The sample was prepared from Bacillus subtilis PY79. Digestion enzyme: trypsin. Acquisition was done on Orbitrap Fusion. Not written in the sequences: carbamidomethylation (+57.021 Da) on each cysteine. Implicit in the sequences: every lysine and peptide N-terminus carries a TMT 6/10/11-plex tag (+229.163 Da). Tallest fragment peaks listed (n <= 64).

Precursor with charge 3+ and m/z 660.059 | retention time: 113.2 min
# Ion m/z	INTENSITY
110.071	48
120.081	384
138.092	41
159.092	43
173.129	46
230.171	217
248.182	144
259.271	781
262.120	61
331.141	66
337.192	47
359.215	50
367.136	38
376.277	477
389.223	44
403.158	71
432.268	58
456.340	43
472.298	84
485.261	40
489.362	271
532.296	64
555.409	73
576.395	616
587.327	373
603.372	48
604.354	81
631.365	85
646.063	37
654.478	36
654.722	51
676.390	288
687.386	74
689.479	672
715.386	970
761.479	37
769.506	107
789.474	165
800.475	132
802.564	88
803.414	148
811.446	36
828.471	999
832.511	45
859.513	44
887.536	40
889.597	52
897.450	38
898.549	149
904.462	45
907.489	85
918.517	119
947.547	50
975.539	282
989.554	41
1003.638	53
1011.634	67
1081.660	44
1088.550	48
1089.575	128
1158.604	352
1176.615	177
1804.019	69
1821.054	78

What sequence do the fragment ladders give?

For the precursor at m/z 660.059 in charge state 3+, the neutral mass is 1977.155 Da.

The y-ion series, read from the C-terminus, with a start of 19.018 (water plus a proton):
y1 376.277: +357.259 = K(+229.16)
y2 489.362: +113.085 = L/I
y3 576.395: +87.033 = S
y4 689.479: +113.084 = L/I
y5 802.564: +113.085 = L/I
y6 889.597: +87.033 = S
y7 1003.638: +114.041 = N
Subtract the last y ion from the whole peptide (MH+): 974.52 = a stretch of undetermined residues

The b ions, taken from the N-terminus, build up from a proton (1.007):
b1 359.215: +358.208 = E with the terminal +229.16
b2 472.298: +113.083 = L/I
b3 587.327: +115.029 = D
b4 715.386: +128.059 = Q
b5 828.471: +113.085 = L/I
b6 975.539: +147.068 = F
b7 1089.575: +114.036 = N
b8 1176.615: +87.040 = S

This spectrum was matched to ELDQLFNSILSLK, which has a computed mass of 1977.155 Da. The steps do not tell L from I, so the letters chosen there are not shown by the ladders.

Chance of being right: 99%
Fragment ions: b5 at 828.471, b4 at 715.386, y4 at 689.479, y3 at 576.395, y1 at 376.277, Imm-F at 120.081, b3 at 587.327, b8-H2O at 1158.604, b6 at 975.539, y2 at 489.362, tag ion at 230.171, b8 at 1176.615, a5 at 800.475, b7 at 1089.575, y5 at 802.564, b2 at 472.298, a4 at 687.386, FN internal at 262.120, y7 at 1003.638, y6 at 889.597, a6 at 947.547, b1 at 359.215, QLF internal at 389.223, b5-NH3 at 811.446